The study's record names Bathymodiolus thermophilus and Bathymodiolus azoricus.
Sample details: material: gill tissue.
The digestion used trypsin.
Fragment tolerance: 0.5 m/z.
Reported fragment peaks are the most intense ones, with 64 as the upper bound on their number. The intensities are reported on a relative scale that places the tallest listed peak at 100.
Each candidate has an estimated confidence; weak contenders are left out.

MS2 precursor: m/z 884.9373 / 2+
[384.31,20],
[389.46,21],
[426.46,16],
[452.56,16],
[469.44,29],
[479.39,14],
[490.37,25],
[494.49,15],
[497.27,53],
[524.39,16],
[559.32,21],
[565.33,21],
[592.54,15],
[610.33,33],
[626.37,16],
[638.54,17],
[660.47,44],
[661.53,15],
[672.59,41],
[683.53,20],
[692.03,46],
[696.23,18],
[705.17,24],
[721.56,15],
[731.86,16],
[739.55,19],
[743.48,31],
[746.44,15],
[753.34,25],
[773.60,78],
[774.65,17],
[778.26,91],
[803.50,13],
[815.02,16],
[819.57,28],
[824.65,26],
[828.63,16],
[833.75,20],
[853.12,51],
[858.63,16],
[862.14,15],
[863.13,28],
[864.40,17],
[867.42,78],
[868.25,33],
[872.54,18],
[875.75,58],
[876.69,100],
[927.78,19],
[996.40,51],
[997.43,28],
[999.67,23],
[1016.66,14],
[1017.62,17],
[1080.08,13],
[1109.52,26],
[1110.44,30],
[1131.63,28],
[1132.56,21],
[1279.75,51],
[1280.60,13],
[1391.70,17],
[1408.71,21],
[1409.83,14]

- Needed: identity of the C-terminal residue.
  Lysine, symbol K.

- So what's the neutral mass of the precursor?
  Taking the proton mass 1.00728 off the m/z and then multiplying by 2 gives 1767.860 Da.

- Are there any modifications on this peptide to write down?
  None to report.

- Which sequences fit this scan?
  #1 LTGDNHDQDIGIEITK - 0.99

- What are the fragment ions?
  490.37: y(4)
610.33: a(6)
660.47: y(6)
661.53: y(6) isotope
692.03: y(12)^2
753.34: b(7)
773.60: y(7)
774.65: y(7) isotope
778.26: y(14)^2
828.63: y(15)^2
864.40: b(8)-NH3
875.75: precursor-H2O^2
996.40: b(9)
997.43: b(9) isotope
1016.66: y(9)
1109.52: b(10)
1131.63: y(10)
1132.56: y(10) isotope
1279.75: b(12)
1280.60: b(12) isotope
1391.70: b(13)-NH3
1408.71: b(13)
1409.83: b(13) isotope